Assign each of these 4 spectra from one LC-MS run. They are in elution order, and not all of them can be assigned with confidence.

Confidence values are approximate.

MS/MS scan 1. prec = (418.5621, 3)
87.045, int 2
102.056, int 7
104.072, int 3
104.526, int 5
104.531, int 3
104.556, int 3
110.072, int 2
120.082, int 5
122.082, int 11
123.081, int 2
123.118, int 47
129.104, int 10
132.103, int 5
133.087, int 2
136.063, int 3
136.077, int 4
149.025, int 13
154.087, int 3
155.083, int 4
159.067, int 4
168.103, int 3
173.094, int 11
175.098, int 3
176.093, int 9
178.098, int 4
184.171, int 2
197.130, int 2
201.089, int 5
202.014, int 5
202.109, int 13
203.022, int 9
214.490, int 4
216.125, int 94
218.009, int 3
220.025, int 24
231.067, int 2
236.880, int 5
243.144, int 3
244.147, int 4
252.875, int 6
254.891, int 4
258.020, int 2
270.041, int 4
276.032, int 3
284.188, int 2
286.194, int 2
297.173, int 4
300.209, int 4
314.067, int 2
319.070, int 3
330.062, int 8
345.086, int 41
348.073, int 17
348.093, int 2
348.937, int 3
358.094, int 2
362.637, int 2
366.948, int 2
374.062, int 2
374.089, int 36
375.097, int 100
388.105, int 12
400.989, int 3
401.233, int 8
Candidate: no peptide assigned
Precursor neutral mass: 1252.664 Da

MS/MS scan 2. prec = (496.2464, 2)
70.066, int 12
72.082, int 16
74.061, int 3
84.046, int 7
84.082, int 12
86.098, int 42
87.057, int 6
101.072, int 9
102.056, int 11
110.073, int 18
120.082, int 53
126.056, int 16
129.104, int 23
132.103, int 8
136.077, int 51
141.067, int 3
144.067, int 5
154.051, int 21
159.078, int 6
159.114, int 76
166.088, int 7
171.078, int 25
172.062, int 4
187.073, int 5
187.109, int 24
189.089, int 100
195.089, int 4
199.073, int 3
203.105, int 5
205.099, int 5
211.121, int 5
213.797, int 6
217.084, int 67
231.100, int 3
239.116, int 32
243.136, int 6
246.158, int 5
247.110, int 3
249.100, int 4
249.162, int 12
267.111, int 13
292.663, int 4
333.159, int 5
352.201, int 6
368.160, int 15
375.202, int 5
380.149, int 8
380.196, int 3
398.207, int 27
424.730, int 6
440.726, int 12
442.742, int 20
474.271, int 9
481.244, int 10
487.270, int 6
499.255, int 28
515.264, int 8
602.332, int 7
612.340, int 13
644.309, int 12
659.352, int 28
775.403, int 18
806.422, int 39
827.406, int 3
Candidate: SEYITHEI - fair; or SEYLTHEL - speculative
Leucine and isoleucine cannot be told apart here.
Precursor neutral mass: 990.478 Da
Peaks accounted for under the best match: 189.089 = a2, 217.084 = b2, 136.077 = immonium Y, 86.098 = immonium L/I, 499.255 = y4, 398.207 = y3, 775.403 = y6, 110.073 = immonium H, 368.160 = int THE, 612.340 = y5, 102.056 = immonium E, 481.244 = y4-H2O, 380.149 = b3, 132.103 = y1, 515.264 = int YITH, 84.046 = immonium E-H2O, 352.201 = int ITH, 243.136 = y2-H2O, 74.061 = immonium T, 199.073 = b2-H2O, 380.196 = y3-H2O

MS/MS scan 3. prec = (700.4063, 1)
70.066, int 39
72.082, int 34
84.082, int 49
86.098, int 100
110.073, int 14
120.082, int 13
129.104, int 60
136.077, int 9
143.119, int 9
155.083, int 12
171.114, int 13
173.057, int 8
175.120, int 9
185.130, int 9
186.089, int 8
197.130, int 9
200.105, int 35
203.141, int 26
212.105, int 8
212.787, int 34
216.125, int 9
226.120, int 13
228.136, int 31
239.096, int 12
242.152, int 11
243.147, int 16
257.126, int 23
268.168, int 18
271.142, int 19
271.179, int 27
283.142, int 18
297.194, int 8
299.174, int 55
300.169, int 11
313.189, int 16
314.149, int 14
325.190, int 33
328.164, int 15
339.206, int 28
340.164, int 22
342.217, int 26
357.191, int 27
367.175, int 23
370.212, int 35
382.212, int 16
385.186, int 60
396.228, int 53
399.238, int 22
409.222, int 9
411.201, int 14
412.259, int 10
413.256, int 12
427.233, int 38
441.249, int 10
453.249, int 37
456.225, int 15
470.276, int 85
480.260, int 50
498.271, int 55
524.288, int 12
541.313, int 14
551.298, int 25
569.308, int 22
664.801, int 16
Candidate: AGAAGGLAL - tentative; or AAGVAGAAL - tentative
More than one sequence is compatible with the scan.
Precursor neutral mass: 699.399 Da
Peaks accounted for under the best match: 86.098 = immonium L/I, 470.276 = a7, 385.186 = b6, 299.174 = int AGGL, 498.271 = b7, 480.260 = b7-H2O, 200.105 = b3, 228.136 = int GGL, 357.191 = a6, 203.141 = y2, 551.298 = b8-H2O, 257.126 = int GAAG, 367.175 = b6-H2O, 569.308 = b8, 271.142 = b4, 243.147 = a4, 328.164 = b5, 541.313 = a8, 300.169 = a5, 242.152 = int GLA, 185.130 = y2-H2O, 186.089 = int AGG

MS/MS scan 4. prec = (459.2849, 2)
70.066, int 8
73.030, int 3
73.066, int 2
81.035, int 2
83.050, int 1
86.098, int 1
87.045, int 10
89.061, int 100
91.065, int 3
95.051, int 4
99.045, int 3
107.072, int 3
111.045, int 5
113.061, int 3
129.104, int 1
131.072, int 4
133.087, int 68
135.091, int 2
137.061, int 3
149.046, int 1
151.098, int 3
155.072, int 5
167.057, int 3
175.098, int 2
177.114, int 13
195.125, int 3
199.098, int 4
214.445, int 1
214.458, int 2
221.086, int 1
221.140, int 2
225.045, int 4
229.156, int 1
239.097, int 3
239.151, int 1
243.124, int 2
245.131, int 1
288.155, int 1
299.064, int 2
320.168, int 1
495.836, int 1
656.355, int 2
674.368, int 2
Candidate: unknown
Precursor neutral mass: 916.555 Da

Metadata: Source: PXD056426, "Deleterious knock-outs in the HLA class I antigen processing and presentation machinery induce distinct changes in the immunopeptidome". Sample source (organism): Homo sapiens. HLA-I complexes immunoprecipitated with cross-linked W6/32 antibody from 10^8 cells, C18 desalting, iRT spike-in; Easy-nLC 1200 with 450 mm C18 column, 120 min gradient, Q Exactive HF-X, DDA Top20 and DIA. Recorded for this sample: strain: HAP1; material: cultured cells; extract: HLA class I immunopeptides (W6/32 immunoprecipitation). No protease was added before measurement. Peptides were fragmented with HCD.